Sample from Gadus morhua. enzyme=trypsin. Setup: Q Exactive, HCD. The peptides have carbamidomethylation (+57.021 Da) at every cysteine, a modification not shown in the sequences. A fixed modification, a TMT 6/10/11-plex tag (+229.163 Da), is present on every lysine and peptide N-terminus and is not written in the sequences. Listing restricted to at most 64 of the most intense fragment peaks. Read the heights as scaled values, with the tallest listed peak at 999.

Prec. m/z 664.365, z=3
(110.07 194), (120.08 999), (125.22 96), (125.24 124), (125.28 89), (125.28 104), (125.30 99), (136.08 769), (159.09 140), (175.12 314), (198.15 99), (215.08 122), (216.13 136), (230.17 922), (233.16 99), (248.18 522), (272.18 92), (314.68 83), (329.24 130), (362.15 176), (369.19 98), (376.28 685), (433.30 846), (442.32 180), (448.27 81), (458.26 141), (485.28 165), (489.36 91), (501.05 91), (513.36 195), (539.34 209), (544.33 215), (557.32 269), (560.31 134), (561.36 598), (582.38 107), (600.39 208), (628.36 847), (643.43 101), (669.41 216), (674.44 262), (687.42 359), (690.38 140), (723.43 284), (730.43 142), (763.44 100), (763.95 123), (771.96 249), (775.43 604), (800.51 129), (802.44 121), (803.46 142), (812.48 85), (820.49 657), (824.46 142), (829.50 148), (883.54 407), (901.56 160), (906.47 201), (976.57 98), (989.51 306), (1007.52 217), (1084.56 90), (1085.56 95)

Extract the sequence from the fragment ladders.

The uncharged mass of the precursor at m/z 664.365 (3+) is 1990.073 Da.

y series, C-terminal end first, starting from the mass of water plus a proton (19.018):
y1 376.28: +357.26 = K(+229.16)
y2 433.30: +57.02 = G
y3 561.36: +128.06 = Q
y4 674.44: +113.08 = L/I
From the end of the y ladder to the whole peptide (MH+): 1316.64 = an unread stretch

Starting from a proton (1.007), the b series reads from the N-terminus:
b2 458.26: +457.25 = a mass that would fit M + P, or N + N, after taking off the terminal +229.16
b3 557.32: +99.06 = V
b4 628.36: +71.04 = A
b5 775.43: +147.07 = F
b6 906.47: +131.04 = M
b7 1007.52: +101.05 = T

Given the precursor mass, the b ion at 1007.52 and the y ion at 674.44 break bonds that are 310.13 apart: a mass that would fit F + Y

That gives [457.25 Da]VAFMT[310.13 Da]LQGK; these steps do not settle the rest. Any L could be I.

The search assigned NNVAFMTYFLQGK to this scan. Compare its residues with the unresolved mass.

457.25 Da is [TMT6plex]-NN, whose residues add up to 457.249.
310.13 Da is YF, whose residues add up to 310.132.
Peptide mass: 1990.075 Da (calculated).

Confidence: firm
Fragment assignments: 376.28 [y1+], 433.30 [y2+], 561.36 [y3+], 674.44 [y4+], 458.26 [b2+], 557.32 [b3+], 628.36 [b4+], 775.43 [b5+], 906.47 [b6+], 1007.52 [b7+], 544.33 [y3-NH3+], 989.51 [b7-H2O+], 120.08 [Imm-F], 136.08 [Imm-Y], 230.17 [cleaved tag]